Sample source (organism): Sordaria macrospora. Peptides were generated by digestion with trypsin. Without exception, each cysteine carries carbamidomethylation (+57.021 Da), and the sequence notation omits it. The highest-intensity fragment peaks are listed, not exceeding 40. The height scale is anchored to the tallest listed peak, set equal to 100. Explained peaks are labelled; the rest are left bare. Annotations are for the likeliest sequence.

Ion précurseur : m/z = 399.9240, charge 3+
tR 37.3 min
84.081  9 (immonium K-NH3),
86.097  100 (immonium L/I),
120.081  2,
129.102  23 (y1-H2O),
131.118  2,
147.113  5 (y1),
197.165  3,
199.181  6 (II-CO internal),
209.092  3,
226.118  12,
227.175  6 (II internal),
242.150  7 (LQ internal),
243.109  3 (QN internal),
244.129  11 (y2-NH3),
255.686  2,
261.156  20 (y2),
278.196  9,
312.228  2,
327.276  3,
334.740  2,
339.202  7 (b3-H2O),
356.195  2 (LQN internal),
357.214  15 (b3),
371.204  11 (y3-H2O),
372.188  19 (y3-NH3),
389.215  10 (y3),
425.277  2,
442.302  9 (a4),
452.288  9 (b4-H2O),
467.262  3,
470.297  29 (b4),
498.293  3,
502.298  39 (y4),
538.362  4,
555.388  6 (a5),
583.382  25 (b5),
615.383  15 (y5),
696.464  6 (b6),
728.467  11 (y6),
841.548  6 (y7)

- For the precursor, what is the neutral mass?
  1196.750 Da, where the mass equals 3 times (m/z − 1.00728).

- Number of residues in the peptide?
  Residue count: 10.

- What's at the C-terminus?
  Lysine, symbol K.

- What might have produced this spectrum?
  LDKIIILQNK, 99%

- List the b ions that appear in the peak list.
  b3, b4, b5 and b6.